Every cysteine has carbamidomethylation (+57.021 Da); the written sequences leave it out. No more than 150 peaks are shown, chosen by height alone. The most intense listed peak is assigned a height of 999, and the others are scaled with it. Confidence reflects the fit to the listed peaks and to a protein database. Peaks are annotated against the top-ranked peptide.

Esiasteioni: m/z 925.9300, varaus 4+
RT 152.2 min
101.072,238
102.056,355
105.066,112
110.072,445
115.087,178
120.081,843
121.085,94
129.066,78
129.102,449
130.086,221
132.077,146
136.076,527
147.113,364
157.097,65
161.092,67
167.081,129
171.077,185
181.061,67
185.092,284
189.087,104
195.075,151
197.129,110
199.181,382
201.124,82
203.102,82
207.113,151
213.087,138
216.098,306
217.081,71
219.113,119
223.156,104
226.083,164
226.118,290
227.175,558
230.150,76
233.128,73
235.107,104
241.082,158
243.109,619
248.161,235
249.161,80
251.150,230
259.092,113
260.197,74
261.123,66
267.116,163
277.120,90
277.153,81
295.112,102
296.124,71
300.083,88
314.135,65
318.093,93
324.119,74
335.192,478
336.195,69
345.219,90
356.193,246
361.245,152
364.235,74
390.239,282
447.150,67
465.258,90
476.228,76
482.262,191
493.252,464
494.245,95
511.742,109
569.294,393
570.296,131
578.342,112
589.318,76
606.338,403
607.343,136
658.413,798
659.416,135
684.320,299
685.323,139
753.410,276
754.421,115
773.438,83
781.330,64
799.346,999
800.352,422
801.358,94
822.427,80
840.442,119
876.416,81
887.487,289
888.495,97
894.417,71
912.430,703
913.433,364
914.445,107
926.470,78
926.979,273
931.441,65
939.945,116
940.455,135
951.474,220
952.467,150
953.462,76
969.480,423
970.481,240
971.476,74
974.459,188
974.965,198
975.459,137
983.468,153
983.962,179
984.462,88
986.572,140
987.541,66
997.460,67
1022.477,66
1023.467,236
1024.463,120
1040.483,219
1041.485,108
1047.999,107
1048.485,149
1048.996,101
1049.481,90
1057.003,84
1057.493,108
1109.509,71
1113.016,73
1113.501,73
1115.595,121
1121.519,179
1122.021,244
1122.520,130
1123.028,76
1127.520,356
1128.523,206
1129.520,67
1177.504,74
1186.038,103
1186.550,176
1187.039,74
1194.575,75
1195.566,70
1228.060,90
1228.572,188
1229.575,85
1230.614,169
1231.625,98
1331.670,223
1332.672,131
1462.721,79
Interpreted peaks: 147.113 y1 +K, 248.161 y2 +T, 335.192 y3 +S, 482.262 y4 +F, 569.294 y5 +S, 684.320 y6 +D, 799.346 y7 +D, 912.430 y8 +I, 1040.483 y9 +Q, 1127.520 y10 +S, 1228.572 y11 +T, 243.109 b2 +NQ, 356.193 b3 +I, 493.252 b4 +H, 606.338 b5 +L, 753.410 b6 +F, 840.442 b7 +S, 969.480 b8 +E, 939.945 b16^2, 983.468 b17^2 +S, 1057.003 b18^2 +F, 1121.519 b19^2 +E, 1186.038 b20^2 +E, 129.102 y1-H2O, 130.086 y1-NH3, 230.150 y2-H2O, 781.330 y7-H2O, 894.417 y8-H2O, 1022.477 y9-H2O, 1023.467 y9-NH3, 511.742 y9-H2O^2, 1109.509 y10-H2O, 226.083 b2-NH3, 476.228 b4-NH3, 822.427 b7-H2O, 951.474 b8-H2O, 974.459 b17-H2O^2, 1047.999 b18-H2O^2, 1048.485 b18-NH3^2, 1113.016 b19-NH3^2, 1228.060 b21-NH3^2, 465.258 a4, 578.342 a5, 161.092 internal TS-CO, 171.077 internal TS-H2O, 185.092 internal TT-H2O, 189.087 internal TS, 203.102 internal TT, 207.113 internal FS-CO, 216.098 internal SQ, 217.081 internal SE, 223.156 internal IH-CO, 226.118 internal PQ, 235.107 internal FS, 241.082 internal EE-H2O, 251.150 internal IH, 259.092 internal EE, 277.120 internal FE, 296.124 internal SEP-H2O, 300.083 internal DDS-H2O, 314.135 internal SEP, 318.093 internal DDS, 364.235 internal IHL, 101.072 immonium Q, 102.056 immonium E, 110.072 immonium H, 120.081 immonium F, 121.085 immonium F 13C, 336.195 y3 13C, 570.296 y5 13C, 607.343 b5 13C, 685.323 y6 13C, 754.421 b6 13C, 800.352 y7 13C, 801.358 y7 13C2, 913.433 y8 13C, 970.481 b8 13C, 971.476 b8 13C2, 974.965 b17-H2O^2 13C, 975.459 b17-H2O^2 13C2, 983.962 b17^2 13C, 984.462 b17^2 13C2, 1024.463 y9-NH3 13C, 1041.485 y9 13C, 1122.021 b19^2 13C, 1122.520 b19^2 13C2, 1123.028 b19^2 13C3, 1128.523 y10 13C, 1129.520 y10 13C2, 1229.575 y11 13C
Match: NQIHLFSEPQFQGHSQSFEETTSQIDDSFSTK at M+1 [90%]
PTMs: none; Molecular formula: C161H235N43O58; Species: Homo sapiens; Order taken from the database: N1-Q2, P9-Q16

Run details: In terms of species, the sample is from Homo sapiens. The digestion used trypsin. Fragmentation: HCD.